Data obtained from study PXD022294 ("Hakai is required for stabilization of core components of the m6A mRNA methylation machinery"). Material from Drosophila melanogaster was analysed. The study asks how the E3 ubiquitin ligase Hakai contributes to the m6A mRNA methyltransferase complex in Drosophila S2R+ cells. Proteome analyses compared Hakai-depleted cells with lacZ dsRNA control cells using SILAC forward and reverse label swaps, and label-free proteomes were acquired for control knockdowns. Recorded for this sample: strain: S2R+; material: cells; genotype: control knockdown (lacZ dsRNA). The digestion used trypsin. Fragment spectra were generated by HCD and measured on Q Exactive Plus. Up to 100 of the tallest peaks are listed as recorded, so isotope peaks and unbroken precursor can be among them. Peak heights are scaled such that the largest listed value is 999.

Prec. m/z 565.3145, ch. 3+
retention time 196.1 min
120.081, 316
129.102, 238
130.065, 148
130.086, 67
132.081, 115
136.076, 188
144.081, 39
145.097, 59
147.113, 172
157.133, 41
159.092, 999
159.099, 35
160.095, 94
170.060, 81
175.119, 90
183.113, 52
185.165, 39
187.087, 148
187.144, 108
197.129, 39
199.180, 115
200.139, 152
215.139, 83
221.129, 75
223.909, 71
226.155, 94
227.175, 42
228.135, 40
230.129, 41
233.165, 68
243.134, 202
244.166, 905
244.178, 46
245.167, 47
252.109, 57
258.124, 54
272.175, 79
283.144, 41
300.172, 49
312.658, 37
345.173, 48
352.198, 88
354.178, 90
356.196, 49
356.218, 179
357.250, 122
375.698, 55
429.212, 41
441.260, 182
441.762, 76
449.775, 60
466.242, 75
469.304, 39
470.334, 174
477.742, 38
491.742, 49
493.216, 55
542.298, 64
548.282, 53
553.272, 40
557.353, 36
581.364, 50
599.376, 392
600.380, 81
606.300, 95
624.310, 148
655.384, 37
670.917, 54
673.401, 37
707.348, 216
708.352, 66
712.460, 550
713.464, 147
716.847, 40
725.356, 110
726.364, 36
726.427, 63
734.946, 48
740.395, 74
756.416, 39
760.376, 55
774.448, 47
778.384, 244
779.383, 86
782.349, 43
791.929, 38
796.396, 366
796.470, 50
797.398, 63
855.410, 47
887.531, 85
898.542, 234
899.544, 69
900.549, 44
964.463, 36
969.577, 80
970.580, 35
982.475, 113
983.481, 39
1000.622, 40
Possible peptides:
* TLHNSATAWLELLPK | 99%
Chemical formula: C78H124N20O22
Precursor error: +1.0 ppm
Matched intensity: 74%
Cleavages seen: 13 of 14
Source protein: Dynein heavy chain, cytoplasmic (Dhc64C, P37276)
Measured neutral mass: 1692.922 Da
Assignments:
m/z 147.113: y1
m/z 244.166: y2
m/z 357.250: y3
m/z 470.334: y4
m/z 599.376: y5
m/z 712.460: y6
m/z 898.542: y7
m/z 449.775: y7²⁺
m/z 969.577: y8
m/z 740.395: y13²⁺
m/z 215.139: b2
m/z 352.198: b3
m/z 466.242: b4
m/z 553.272: b5
m/z 624.310: b6
m/z 312.658: b6²⁺
m/z 725.356: b7
m/z 796.396: b8
m/z 982.475: b9
m/z 491.742: b9²⁺
m/z 548.282: b10²⁺
m/z 129.102: y1-H2O
m/z 130.086: y1-NH3
m/z 226.155: y2-H2O
m/z 581.364: y5-H2O
m/z 441.260: y7-NH3²⁺
m/z 197.129: b2-H2O
m/z 606.300: b6-H2O
m/z 707.348: b7-H2O
m/z 354.178: b7-H2O²⁺
m/z 778.384: b8-H2O
m/z 964.463: b9-H2O
m/z 187.144: a2
m/z 199.180: internal LL-CO
m/z 227.175: internal LL
m/z 230.129: internal AW-CO
m/z 243.134: internal LE
m/z 252.109: internal HN
m/z 258.124: internal AW
m/z 272.175: internal WL-CO
m/z 300.172: internal WL
m/z 356.218: internal LEL
m/z 429.212: internal WLE
m/z 469.304: internal LELL
m/z 542.298: internal WLEL
m/z 159.092: imm(W)
m/z 160.095: imm(W)+i
m/z 245.167: y2+i
m/z 441.762: y7-NH3²⁺+i
m/z 600.380: y5+i
m/z 708.352: b7-H2O+i
m/z 713.464: y6+i
m/z 726.364: b7+i
m/z 779.383: b8-H2O+i
m/z 797.398: b8+i
m/z 899.544: y7+i
m/z 900.549: y7+2i
m/z 970.580: y8+i
m/z 983.481: b9+i